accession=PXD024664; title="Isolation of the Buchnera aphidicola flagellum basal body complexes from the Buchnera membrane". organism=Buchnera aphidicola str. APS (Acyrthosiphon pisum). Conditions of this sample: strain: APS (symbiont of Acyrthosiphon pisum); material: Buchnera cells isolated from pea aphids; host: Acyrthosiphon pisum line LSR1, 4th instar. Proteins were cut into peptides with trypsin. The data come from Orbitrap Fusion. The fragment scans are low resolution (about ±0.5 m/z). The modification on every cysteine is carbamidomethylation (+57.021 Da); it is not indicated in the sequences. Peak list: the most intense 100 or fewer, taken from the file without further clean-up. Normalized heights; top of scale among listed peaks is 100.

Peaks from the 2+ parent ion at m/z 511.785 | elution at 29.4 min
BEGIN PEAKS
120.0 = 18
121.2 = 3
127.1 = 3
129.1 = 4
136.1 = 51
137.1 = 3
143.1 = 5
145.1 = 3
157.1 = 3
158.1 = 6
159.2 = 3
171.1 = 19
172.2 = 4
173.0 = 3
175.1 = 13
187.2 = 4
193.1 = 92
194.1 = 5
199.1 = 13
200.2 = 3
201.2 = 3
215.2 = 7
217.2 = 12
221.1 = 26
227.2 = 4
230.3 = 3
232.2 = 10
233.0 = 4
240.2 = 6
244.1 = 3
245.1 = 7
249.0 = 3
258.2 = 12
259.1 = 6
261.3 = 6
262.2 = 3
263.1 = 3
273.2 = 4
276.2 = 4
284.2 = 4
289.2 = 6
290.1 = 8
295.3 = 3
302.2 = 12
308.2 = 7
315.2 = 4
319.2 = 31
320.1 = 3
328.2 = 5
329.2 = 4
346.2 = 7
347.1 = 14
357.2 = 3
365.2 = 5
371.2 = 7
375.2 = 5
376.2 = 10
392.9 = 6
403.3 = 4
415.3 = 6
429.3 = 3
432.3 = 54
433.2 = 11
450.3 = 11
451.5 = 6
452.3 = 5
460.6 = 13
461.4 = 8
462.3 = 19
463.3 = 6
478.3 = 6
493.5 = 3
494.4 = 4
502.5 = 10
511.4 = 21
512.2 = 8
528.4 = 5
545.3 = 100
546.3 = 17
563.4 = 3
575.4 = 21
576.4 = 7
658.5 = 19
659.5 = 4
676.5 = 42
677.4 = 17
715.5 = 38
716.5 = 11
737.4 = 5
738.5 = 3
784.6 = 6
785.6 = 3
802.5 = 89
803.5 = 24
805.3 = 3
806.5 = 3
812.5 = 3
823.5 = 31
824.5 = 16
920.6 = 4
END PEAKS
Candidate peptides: {"GYSGILLSGR": 0.99}
Elemental formula: C45H75N13O14
Monoisotopic mass: 1021.5556 Da
Backbone bonds with an ion: 8 of 9
From protein: Sulfate adenylyltransferase subunit 1 (cysN, P57498)
Protein positions: 256-265
Measured neutral mass: 1021.555 Da
Residues the ladder does not order: G1-Y2
Annotated peaks:
ion	m/z
y5+	545.3
a2+	193.1
y8+	802.5
y4+	432.3
immonium Y	136.1
y7+	715.5
y3+	319.2
b2+	221.1
y8+ iso1	803.5
y6+	658.5
y5+ iso1	546.3
b4-H2O+	347.1
y1+	175.1
y3-NH3+	302.2
a5+	450.3
y7+ iso1	716.5
y4+ iso1	433.2
y2+	232.2
b3-H2O+	290.1
b3+	308.2
b5+	478.3
y1-NH3+	158.1
b4+	365.2
y6+ iso1	659.5
y1-H2O+	157.1